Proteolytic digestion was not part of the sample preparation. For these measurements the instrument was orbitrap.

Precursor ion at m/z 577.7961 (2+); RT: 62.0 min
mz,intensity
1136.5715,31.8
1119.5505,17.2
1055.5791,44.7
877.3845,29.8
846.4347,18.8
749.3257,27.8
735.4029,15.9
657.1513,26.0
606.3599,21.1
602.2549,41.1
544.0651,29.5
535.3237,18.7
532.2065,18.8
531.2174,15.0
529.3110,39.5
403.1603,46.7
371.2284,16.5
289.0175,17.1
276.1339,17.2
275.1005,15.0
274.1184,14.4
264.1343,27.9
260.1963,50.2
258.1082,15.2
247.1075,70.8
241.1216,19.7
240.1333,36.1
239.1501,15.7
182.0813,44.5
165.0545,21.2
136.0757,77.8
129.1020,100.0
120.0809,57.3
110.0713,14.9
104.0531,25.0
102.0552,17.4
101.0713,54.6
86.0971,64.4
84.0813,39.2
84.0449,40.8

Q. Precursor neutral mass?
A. The m/z less the proton mass (1.00728), all multiplied by 2, is 1153.578 Da.

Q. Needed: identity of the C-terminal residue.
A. Leucine or isoleucine [L/I].

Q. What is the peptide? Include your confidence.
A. QYQEAFQKL
Est. probability: 99%

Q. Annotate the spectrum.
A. imm Y = 136.0757 | imm L/I = 86.0971 | imm F = 120.0809 | a1 = 101.0713 | y2 = 260.1963 | b3-NH3 = 403.1603 | b5-H2O = 602.2549 | imm E-H2O = 84.0449 | imm K-NH3 = 84.0813 | b7-H2O = 877.3845 | a2 = 264.1343 | b6-H2O = 749.3257 | y5 = 606.3599 | b4-NH3 = 532.2065 | y7-NH3 = 846.4347 | y4 = 535.3237 | imm E = 102.0552 | internal-FQ = 276.1339 | y3-NH3 = 371.2284 | y6 = 735.4029 | internal-QE = 258.1082 | b2-NH3 = 275.1005 | b4-H2O = 531.2174 | b2-H2O = 274.1184